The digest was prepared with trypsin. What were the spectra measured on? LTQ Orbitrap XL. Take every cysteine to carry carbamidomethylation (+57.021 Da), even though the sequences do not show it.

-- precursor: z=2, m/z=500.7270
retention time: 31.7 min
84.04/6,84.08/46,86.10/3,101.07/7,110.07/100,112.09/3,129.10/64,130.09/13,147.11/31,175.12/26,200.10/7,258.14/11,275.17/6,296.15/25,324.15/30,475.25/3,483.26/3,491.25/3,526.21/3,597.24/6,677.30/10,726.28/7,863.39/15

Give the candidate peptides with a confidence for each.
{"HWSDAEQK": "99%"}

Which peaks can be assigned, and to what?
147.11 → y1
275.17 → y2
475.25 → y4
677.30 → y6
863.39 → y7
324.15 → b2
526.21 → b4
597.24 → b5
726.28 → b6
129.10 → y1-H2O
130.09 → y1-NH3
258.14 → y2-NH3
296.15 → a2
84.04 → Imm-E-H2O
84.08 → Imm-K-NH3
101.07 → Imm-Q
110.07 → Imm-H

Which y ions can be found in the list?
y1, y2, y4, y6 and y7.

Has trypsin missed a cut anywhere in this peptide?
Missed cleavages: none.

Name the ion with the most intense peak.
Ion Imm-H is the peak at m/z 110.07: the immonium ion of histidine.